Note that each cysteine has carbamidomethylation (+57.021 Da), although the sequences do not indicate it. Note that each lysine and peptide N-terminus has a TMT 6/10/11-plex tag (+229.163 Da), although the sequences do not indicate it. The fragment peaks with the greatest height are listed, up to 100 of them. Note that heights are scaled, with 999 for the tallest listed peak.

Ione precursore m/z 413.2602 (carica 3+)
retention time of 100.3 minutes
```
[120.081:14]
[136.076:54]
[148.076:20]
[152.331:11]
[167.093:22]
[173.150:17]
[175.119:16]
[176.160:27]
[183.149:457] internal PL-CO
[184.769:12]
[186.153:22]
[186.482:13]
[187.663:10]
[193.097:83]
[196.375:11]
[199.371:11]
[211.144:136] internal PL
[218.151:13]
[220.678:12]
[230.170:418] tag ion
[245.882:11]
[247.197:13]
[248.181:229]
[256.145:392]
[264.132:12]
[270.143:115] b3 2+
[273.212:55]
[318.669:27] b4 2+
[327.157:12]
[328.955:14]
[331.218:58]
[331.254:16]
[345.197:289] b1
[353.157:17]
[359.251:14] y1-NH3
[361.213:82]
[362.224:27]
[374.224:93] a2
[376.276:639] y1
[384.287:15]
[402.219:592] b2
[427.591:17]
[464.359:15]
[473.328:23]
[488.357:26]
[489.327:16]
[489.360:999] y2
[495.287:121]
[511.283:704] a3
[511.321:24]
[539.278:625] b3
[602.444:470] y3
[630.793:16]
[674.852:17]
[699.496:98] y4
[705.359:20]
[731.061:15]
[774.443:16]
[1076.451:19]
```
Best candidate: DGHPLLK (50%); DGHPLIK (50%)
The sequence fits with Ile and with Leu.

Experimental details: The material is from Homo sapiens. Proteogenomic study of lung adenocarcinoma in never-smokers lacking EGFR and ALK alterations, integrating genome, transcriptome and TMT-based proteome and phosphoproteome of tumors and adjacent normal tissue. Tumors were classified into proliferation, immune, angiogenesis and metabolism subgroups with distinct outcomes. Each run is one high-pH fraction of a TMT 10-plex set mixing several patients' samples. Conditions of this sample: material: lung tissue; clinical group: never-smoker lung adenocarcinoma without EGFR or ALK alteration; extract: tryptic peptides, high-pH reversed-phase fraction, global proteome; fraction: 22. Digestion enzyme: trypsin. These are HCD spectra acquired on Q Exactive.